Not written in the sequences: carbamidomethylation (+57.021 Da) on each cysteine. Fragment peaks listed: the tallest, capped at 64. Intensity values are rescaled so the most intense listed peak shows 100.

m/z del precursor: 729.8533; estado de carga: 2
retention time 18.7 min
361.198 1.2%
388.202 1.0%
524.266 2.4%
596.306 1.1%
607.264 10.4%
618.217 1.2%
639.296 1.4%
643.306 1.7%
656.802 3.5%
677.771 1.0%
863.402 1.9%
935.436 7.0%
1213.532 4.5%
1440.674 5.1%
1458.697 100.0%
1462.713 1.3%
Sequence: RPNIDSHDYDVK [0.90]
Calculated monoisotopic mass: 1457.6899 Da | Mass error: +1.5 ppm | Share of listed intensity explained: 91% | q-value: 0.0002 | Protein: Translation initiation factor IF-3 (infC, B8H312) | Neutral mass: 1457.692 Da | Cleavage: one end was not made by the enzyme | Stretches of unproven order: R1-D5, S6-H7, Y9-D10
Assignments: 524.266: y4 | 596.306: b5 | 607.264: b10++ | 639.296: y5 | 656.802: b11++ | 863.402: y7 | 935.436: b8 | 1213.532: b10 | 1458.697: precursor

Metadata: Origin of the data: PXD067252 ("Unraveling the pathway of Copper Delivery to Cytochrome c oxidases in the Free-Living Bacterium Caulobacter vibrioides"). Origin (species): Caulobacter vibrioides NA1000. Proteins were cut into peptides with trypsin. Data were collected on timsTOF Pro.